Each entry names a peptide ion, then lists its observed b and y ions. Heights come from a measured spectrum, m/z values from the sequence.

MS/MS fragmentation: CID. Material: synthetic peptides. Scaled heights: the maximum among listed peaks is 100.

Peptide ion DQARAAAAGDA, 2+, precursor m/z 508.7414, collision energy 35
<pre>
> 205.082; 7 (y2)
> 244.093; 14 (b2)
> 262.103; 11 (y3)
> 315.130; 9 (b3)
> 333.140; 20 (y4)
> 378.193; 19 (b8(2+))
> 404.178; 19 (y5)
> 406.704; 3 (b9(2+))
> 451.228; 3 (y10(2+))
> 464.218; 100 (b10(2+))
> 471.231; 5 (b4)
> 475.215; 3 (y6)
> 542.268; 4 (b5)
> 546.252; 3 (y7)
> 613.305; 26 (b6)
> 684.342; 41 (b7)
> 702.353; 4 (y8)
> 755.379; 51 (b8)
> 773.390; 10 (y9)
> 812.401; 14 (b9)
</pre>

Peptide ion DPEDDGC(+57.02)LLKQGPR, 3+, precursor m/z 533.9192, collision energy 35
<pre>
> 213.087; 9 (b2)
> 272.172; 1 (y2)
> 293.177; 5 (y5(2+))
> 329.193; 6 (y3)
> 342.130; 12 (b3)
> 349.719; 4 (y6(2+))
> 406.261; 5 (y7(2+))
> 457.157; 21 (b4)
> 486.276; 3 (y8(2+))
> 514.787; 41 (y9(2+))
> 572.183; 28 (b5)
> 585.347; 4 (y5)
> 629.814; 57 (y11(2+))
> 694.335; 100 (y12(2+))
> 698.431; 2 (y6)
> 742.862; 3 (y13(2+))
> 902.320; 2 (b8)
> 1015.404; 2 (b9)
</pre>

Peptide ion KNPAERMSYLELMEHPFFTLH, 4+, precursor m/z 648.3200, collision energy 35
<pre>
> 243.145; 3 (b2)
> 269.161; 2 (y2)
> 370.208; 2 (y3)
> 381.203; 9 (y6(2+))
> 440.552; 1 (b11(3+))
> 449.732; 5 (y7(2+))
> 457.729; 1 (b8(2+))
> 505.255; 1 (y12(3+))
> 514.253; 2 (y8(2+))
> 517.277; 5 (y4)
> 539.261; 3 (b9(2+))
> 540.278; 2 (b5)
> 559.610; 1 (y13(3+))
> 579.774; 2 (y9(2+))
> 588.620; 9 (y14(3+))
> 595.803; 6 (b10(2+))
> 632.300; 5 (y15(3+))
> 636.316; 9 (y10(2+))
> 660.324; 6 (b11(2+))
> 664.345; 3 (y5)
> 684.334; 5 (y16(3+))
> 692.001; 4 (b17(3+))
> 696.379; 2 (b6)
> 700.837; 5 (y11(2+))
> 716.866; 8 (b12(2+))
> 727.348; 3 (y17(3+))
> 741.024; 7 (b18(3+))
> 751.027; 4 (y18(3+))
> 757.379; 4 (y12(2+))
> 761.398; 29 (y6)
> 774.706; 14 (b19(3+))
> 782.387; 8 (b13(2+))
> 783.378; 100 (y19(3+))
> 812.401; 6 (b20(3+))
> 821.393; 88 (y20(3+))
> 827.419; 2 (b7)
> 838.911; 6 (y13(2+))
> 846.908; 19 (b14(2+))
> 882.427; 2 (y14(2+))
> 898.457; 4 (y7)
> 914.451; 2 (b8)
> 915.437; 23 (b15(2+))
> 1027.500; 2 (y8)
> 1077.515; 2 (b9)
> 1111.032; 2 (b18(2+))
> 1158.540; 2 (y9)
> 1161.556; 6 (b19(2+))
> 1190.599; 1 (b10)
</pre>

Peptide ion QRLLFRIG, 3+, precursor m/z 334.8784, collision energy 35
<pre>
> 189.123; 3 (y2)
> 199.629; 7 (b3(2+))
> 246.650; 28 (y4(2+))
> 256.171; 28 (b4(2+))
> 303.192; 7 (y5(2+))
> 345.224; 21 (y3)
> 398.251; 28 (b3)
> 407.756; 7 (b6(2+))
> 437.785; 10 (y7(2+))
> 464.298; 7 (b7(2+))
> 492.293; 100 (y4)
> 511.335; 7 (b4)
</pre>

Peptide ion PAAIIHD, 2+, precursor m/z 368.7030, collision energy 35
<pre>
> 134.045; 8 (y1)
> 169.097; 32 (b2)
> 240.134; 15 (b3)
> 249.140; 3 (y4(2+))
> 271.104; 16 (y2)
> 284.658; 4 (y5(2+))
> 302.184; 100 (b6(2+))
> 320.177; 3 (y6(2+))
> 353.218; 22 (b4)
> 384.188; 7 (y3)
> 466.302; 34 (b5)
> 497.272; 11 (y4)
> 568.309; 96 (y5)
> 603.361; 5 (b6)
> 639.346; 32 (y6)
</pre>

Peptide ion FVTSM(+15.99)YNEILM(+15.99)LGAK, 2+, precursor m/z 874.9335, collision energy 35
<pre>
> 275.171; 13 (y3)
> 348.192; 6 (b3)
> 388.255; 22 (y4)
> 435.224; 2 (b4)
> 502.776; 1 (y9(2+))
> 535.291; 31 (y5)
> 582.259; 6 (b5)
> 584.308; 6 (y10(2+))
> 648.375; 56 (y6)
> 657.825; 12 (y11(2+))
> 701.341; 20 (y12(2+))
> 745.323; 9 (b6)
> 751.865; 100 (y13(2+))
> 761.459; 30 (y7)
> 801.399; 8 (y14(2+))
> 859.365; 5 (b7)
> 890.502; 18 (y8)
> 988.408; 9 (b8)
> 1004.544; 44 (y9)
> 1101.492; 16 (b9)
> 1167.608; 54 (y10)
> 1214.576; 13 (b10)
> 1314.643; 23 (y11)
> 1361.612; 14 (b11)
> 1401.675; 28 (y12)
> 1474.696; 17 (b12)
> 1502.723; 21 (y13)
> 1531.717; 4 (b13)
> 1602.754; 6 (b14)
</pre>

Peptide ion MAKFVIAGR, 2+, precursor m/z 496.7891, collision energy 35
<pre>
> 175.119; 3 (y1)
> 203.085; 2 (b2)
> 232.140; 3 (y2)
> 303.178; 12 (y3)
> 331.180; 15 (b3)
> 395.750; 63 (y7(2+))
> 416.262; 33 (y4)
> 431.269; 15 (y8(2+))
> 478.248; 39 (b4)
> 515.330; 61 (y5)
> 577.317; 16 (b5)
> 662.398; 100 (y6)
> 690.401; 7 (b6)
> 761.438; 3 (b7)
> 790.493; 11 (y7)
> 818.459; 4 (b8)
> 861.531; 5 (y8)
</pre>

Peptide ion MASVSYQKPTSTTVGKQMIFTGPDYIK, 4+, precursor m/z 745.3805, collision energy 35
<pre>
> 260.197; 2 (y2)
> 290.117; 3 (b3)
> 318.174; 2 (y5(2+))
> 346.684; 3 (y6(2+))
> 389.185; 3 (b4)
> 397.208; 6 (y7(2+))
> 423.260; 4 (y3)
> 448.221; 2 (b8(2+))
> 470.742; 9 (y8(2+))
> 476.217; 3 (b5)
> 527.284; 2 (y9(2+))
> 538.287; 2 (y4)
> 547.271; 2 (b10(2+))
> 556.287; 2 (b16(3+))
> 566.636; 1 (y15(3+))
> 590.787; 1 (b11(2+))
> 592.805; 3 (y10(2+))
> 598.973; 8 (b17(3+))
> 600.318; 3 (y16(3+))
> 629.329; 2 (y17(3+))
> 635.340; 33 (y5)
> 639.281; 5 (b6)
> 641.311; 5 (b12(2+))
> 642.654; 7 (b18(3+))
> 656.834; 3 (y11(2+))
> 663.012; 2 (y18(3+))
> 680.348; 19 (b19(3+))
> 692.361; 56 (y6)
> 695.363; 9 (y19(3+))
> 720.881; 6 (y12(2+))
> 729.371; 10 (b20(3+))
> 738.061; 5 (y20(3+))
> 749.392; 2 (y13(2+))
> 763.054; 26 (b21(3+))
> 767.339; 5 (b7)
> 769.880; 7 (b15(2+))
> 780.747; 6 (y21(3+))
> 782.061; 12 (b22(3+))
> 793.409; 42 (y7)
> 798.926; 16 (y14(2+))
> 814.412; 3 (b23(3+))
> 833.927; 4 (b16(2+))
> 835.102; 32 (y22(3+))
> 849.450; 11 (y15(2+))
> 852.754; 6 (b24(3+))
> 864.112; 82 (y23(3+))
> 895.434; 6 (b8)
> 897.135; 10 (y24(3+))
> 897.956; 31 (b17(2+))
> 899.974; 8 (y16(2+))
> 907.108; 8 (b25(3+))
> 926.146; 100 (y25(3+))
> 940.477; 36 (y8)
> 943.490; 14 (y17(2+))
> 944.803; 14 (b26(3+))
> 949.825; 38 (y26(3+))
> 963.477; 50 (b18(2+))
> 992.487; 4 (b9)
> 994.014; 6 (y18(2+))
> 1020.019; 50 (b19(2+))
> 1042.540; 6 (y19(2+))
> 1053.562; 5 (y9)
> 1093.535; 17 (b10)
> 1144.077; 3 (b21(2+))
> 1172.587; 1 (b22(2+))
> 1180.567; 1 (b11)
> 1184.602; 1 (y10)
> 1481.730; 1 (b14)
</pre>

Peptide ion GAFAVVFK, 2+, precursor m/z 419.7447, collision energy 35
<pre>
> 129.066; 8 (b2)
> 147.113; 2 (y1)
> 246.663; 1 (y4(2+))
> 276.134; 12 (b3)
> 294.181; 9 (y2)
> 347.171; 11 (b4)
> 355.715; 100 (y6(2+))
> 391.234; 5 (y7(2+))
> 393.250; 13 (y3)
> 446.240; 10 (b5)
> 492.318; 20 (y4)
> 545.308; 9 (b6)
> 563.355; 31 (y5)
> 692.377; 6 (b7)
> 710.424; 61 (y6)
</pre>

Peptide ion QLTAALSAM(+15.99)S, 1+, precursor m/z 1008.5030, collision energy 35
<pre>
> 411.154; 3 (y4)
> 414.235; 2 (b4)
> 485.272; 7 (b5)
> 524.238; 17 (y5)
> 595.276; 15 (y6)
> 598.356; 40 (b6)
> 666.313; 12 (y7)
> 685.388; 18 (b7)
> 756.425; 46 (b8)
> 767.360; 13 (y8)
> 880.444; 3 (y9)
> 903.460; 100 (b9)
</pre>

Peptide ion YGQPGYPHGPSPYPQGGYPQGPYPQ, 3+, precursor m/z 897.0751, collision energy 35
<pre>
> 407.193; 2 (y3)
> 561.267; 3 (y5)
> 666.288; 4 (b6)
> 701.315; 6 (b13(2+))
> 786.378; 8 (y7)
> 813.870; 5 (b15(2+))
> 842.381; 2 (b16(2+))
> 952.424; 18 (b18(2+))
> 1012.469; 12 (y19(2+))
> 1063.484; 2 (y10)
> 1064.979; 15 (b20(2+))
> 1093.490; 7 (b21(2+))
> 1141.506; 1 (b11)
> 1171.037; 9 (y22(2+))
> 1191.543; 3 (y11)
> 1223.548; 100 (b23(2+))
> 1272.074; 1 (b24(2+))
> 1288.596; 4 (y12)
</pre>

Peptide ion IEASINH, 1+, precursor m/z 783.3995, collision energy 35
<pre>
> 243.134; 4 (b2)
> 270.120; 51 (y2)
> 314.171; 8 (b3)
> 383.204; 29 (y3)
> 401.203; 9 (b4)
> 470.236; 30 (y4)
> 514.287; 8 (b5)
> 541.273; 100 (y5)
> 628.330; 32 (b6)
> 670.315; 10 (y6)
</pre>